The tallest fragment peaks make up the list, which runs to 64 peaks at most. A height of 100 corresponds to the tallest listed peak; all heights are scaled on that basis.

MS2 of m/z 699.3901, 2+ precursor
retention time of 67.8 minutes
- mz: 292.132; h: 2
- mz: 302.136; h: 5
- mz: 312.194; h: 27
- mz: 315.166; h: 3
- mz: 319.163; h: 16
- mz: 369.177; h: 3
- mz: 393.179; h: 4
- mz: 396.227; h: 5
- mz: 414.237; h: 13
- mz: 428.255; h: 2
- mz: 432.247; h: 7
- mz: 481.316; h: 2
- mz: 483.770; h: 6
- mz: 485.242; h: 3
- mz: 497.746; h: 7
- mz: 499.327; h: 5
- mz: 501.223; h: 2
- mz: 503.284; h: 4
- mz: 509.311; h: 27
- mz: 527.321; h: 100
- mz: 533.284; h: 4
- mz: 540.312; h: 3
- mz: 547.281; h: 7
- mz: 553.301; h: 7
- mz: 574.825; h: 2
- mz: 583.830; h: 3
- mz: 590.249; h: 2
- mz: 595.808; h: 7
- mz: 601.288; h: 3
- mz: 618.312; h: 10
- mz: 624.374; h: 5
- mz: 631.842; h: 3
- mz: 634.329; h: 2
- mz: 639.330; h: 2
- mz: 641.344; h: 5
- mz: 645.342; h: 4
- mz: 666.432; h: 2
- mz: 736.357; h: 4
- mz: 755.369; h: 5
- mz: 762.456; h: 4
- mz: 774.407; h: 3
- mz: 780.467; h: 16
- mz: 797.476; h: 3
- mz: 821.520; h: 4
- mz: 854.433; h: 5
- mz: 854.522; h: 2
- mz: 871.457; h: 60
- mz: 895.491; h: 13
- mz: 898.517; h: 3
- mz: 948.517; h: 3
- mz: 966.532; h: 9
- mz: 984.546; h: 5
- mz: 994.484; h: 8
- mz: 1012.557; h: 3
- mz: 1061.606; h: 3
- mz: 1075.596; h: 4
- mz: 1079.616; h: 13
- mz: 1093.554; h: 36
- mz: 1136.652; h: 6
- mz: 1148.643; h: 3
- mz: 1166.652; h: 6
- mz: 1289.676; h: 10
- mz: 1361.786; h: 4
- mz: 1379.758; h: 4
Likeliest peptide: EGKVLPGVDALSNV, probability 0.99
Modified residues: none; Chemical formula: C61H104N16O21; Monoisotopic mass: 1396.7562 Da; Share of listed intensity explained: 67%; Bond coverage: 9 of 13; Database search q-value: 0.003; Source protein: Phosphoglycerate kinase (Cadr_000003108, A0A5N4C286); Stretches of unproven order: E1-K3, G7-V8, N13-V14
Peak labels:
302.136  y3-NH3
315.166  b3
319.163  y3
369.177  PGVD internal
396.227  b4-H2O
414.237  b4
432.247  y4
483.770  b10++
499.327  a5
503.284  y5
509.311  b5-H2O
527.321  b5
540.312  b11++
553.301  PGVDAL internal
574.825  b12-H2O++
583.830  b12++
601.288  y6-NH3
618.312  y6
624.374  b6
631.842  b13-H2O++
762.456  b8-H2O
774.407  y8
780.467  b8
854.433  y9-NH3
871.457  y9
895.491  b9
948.517  b10-H2O
966.532  b10
984.546  y10
1061.606  b11-H2O
1079.616  b11
1148.643  b12-H2O
1166.652  b12

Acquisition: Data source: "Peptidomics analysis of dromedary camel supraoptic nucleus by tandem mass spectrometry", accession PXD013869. The sample under study is from Camelus dromedarius. Seasonal peptidomics of the dromedary camel supraoptic nucleus, part of a study linking hypothalamo-neurohypophyseal system adaptation to summer dehydration. Tissue extracts from summer (n=3) and winter (n=4) animals were pooled by season, fractionated by HPLC, and peptide-containing fractions were characterized by LC-MS/MS for qualitative comparison. Which protease was used? None; the peptides were measured undigested. MS/MS acquired on impact HD.